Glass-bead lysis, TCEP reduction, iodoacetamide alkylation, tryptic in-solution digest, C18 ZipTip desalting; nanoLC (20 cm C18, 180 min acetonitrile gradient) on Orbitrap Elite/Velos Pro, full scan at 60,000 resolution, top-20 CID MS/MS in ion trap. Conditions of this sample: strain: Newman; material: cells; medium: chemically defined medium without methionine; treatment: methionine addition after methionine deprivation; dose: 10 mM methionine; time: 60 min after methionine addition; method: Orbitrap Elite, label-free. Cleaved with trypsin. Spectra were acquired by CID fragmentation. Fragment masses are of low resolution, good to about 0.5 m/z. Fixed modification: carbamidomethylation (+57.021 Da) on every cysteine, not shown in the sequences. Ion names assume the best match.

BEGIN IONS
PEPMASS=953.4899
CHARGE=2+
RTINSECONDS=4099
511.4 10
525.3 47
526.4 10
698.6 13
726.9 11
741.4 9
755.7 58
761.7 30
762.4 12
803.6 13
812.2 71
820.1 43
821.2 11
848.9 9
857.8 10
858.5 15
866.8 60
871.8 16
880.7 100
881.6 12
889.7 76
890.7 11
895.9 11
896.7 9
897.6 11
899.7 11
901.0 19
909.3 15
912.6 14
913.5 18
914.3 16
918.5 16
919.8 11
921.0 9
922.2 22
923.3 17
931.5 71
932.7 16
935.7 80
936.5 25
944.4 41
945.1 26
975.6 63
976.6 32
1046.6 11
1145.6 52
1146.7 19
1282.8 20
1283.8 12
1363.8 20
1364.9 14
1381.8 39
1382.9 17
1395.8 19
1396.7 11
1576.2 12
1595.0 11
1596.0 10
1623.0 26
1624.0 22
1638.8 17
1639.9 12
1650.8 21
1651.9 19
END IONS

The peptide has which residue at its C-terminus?
It is lysine (K).

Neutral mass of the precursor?
Computed: 1904.965 Da. Method: (m/z − 1.00728) × 2.

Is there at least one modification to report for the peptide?
The answer is no.

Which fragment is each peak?
| m/z | ion |
|---|---|
| 511.4 | y4 |
| 525.3 | b5 |
| 526.4 | b5 isotope |
| 698.6 | b13++ |
| 755.7 | b14++ |
| 761.7 | y6 |
| 812.2 | b15++ |
| 880.7 | b16++ |
| 931.5 | y8 |
| 932.7 | y8 isotope |
| 944.4 | prec-H2O++ |
| 975.6 | b9 |
| 976.6 | b9 isotope |
| 1046.6 | b10 or y9 |
| 1145.6 | b11 |
| 1146.7 | b11 isotope |
| 1282.8 | b12 |
| 1283.8 | b12 isotope |
| 1363.8 | y12-H2O |
| 1364.9 | y12-H2O isotope |
| 1381.8 | y12 |
| 1382.9 | y12 isotope |
| 1395.8 | b13 |
| 1396.7 | b13 isotope |
| 1623.0 | b15 |
| 1624.0 | b15 isotope |
| 1650.8 | y15 |
| 1651.9 | y15 isotope |

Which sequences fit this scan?
#1 VRPGDMGFDAVHLNLHK [99%]

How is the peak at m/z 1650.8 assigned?
m/z 1650.8 is labelled y15, which refers to the last 15 residues (PGDMGFDAVHLNLHK), charge 1+.